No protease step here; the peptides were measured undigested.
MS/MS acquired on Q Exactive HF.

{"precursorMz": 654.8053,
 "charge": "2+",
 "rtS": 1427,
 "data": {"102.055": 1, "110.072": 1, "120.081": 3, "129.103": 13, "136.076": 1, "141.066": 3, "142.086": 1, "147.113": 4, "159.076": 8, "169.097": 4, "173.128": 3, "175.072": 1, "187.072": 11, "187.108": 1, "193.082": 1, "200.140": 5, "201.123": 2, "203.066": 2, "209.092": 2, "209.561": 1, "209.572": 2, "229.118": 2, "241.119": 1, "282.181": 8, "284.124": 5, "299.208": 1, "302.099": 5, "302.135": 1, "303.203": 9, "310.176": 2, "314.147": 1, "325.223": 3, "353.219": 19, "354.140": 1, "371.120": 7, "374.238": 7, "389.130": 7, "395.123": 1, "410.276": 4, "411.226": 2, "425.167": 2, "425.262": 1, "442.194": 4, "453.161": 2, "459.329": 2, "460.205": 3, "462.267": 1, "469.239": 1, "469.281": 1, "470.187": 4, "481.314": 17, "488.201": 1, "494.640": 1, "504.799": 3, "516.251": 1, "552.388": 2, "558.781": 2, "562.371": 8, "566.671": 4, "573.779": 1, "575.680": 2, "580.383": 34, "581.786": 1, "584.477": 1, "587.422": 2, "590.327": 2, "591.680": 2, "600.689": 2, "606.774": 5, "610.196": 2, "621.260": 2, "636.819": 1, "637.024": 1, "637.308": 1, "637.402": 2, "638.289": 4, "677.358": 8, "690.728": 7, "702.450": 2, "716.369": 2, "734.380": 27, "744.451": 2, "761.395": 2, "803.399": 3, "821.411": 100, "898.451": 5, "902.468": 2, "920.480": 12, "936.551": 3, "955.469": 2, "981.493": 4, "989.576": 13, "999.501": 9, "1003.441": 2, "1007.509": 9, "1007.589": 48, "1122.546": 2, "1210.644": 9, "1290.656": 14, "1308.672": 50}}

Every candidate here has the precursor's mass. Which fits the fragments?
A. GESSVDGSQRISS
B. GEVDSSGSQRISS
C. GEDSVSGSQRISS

Answer: C

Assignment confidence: 99%
What each peak is: Imm-E = 102.055; a2 = 159.076; y2-H2O = 175.072; b2 = 187.072; y2 = 193.082; DSV-H2O internal = 284.124; b3 = 302.099; DSV internal = 302.135; b4-H2O = 371.120; b4 = 389.130; a5 = 460.205; y4 = 462.267; b5-H2O = 470.187; b5 = 488.201; y5 = 590.327; y6 = 677.358; y7-H2O = 716.369; y7 = 734.380; y8-H2O = 803.399; y8 = 821.411; y9-H2O = 902.468; y9 = 920.480; b10 = 1003.441; y10 = 1007.509; y11 = 1122.546